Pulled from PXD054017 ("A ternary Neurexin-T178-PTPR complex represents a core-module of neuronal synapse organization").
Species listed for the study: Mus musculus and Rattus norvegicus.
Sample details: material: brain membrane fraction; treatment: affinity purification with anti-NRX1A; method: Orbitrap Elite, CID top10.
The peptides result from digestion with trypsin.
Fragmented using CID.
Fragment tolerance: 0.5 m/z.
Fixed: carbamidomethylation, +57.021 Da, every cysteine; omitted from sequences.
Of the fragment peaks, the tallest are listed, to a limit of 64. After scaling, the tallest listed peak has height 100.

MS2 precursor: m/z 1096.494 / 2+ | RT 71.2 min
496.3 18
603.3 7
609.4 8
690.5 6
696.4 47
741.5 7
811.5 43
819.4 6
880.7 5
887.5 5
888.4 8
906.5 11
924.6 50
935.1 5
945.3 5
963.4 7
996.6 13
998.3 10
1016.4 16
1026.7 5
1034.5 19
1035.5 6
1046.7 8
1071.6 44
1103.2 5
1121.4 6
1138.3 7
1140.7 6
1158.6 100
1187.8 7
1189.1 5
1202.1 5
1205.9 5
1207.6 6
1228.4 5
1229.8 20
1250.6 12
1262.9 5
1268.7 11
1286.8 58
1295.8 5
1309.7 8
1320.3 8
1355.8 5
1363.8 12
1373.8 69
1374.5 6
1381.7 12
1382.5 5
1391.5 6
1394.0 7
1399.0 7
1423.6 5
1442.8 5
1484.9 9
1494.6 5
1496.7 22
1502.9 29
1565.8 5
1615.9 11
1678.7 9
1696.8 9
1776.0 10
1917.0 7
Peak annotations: y4 496.3, y5 +L 609.4, y6 +S 696.4, y7 +D 811.5, y8 +L 924.6, y9 +F 1071.6, y10 +S 1158.6, y11 +A 1229.8, y12 +G 1286.8, y13 +S 1373.8, y14 +E 1502.9, y15 +L 1615.9, y16 +C 1776.0, y18 2+ +SE 996.6, b6 690.5, b7 +E 819.4, b8 +S 906.5, b9 +G 963.4, b10 +A 1034.5, b11 +S 1121.4, b13 +FL 1381.7, b14 +D 1496.7, b16 +SL 1696.8, b18 +GY 1917.0, y10-H2O 1140.7, y13-H2O 1355.8, y14-H2O 1484.9, b8-H2O 888.4, b9-H2O 945.3, b10-H2O 1016.4, b12-H2O 1250.6, b13-H2O 1363.8, b15-H2O 1565.8, b16-H2O 1678.7, y12-H2O or b12 1268.7, b10 iso1 1035.5
Sequences that fit:
- AESECLESGASFLDSLGYTR (secure)
Matched intensity: 81%
From protein: Rho GTPase-activating protein 32 (Arhgap32, Q811P8)
Position in protein: 807-826
Species: Mus musculus
Precursor neutral mass: 2190.973 Da
Order not fixed by the main ion series: A1-E2, S3-E4, G17-Y18, T19-R20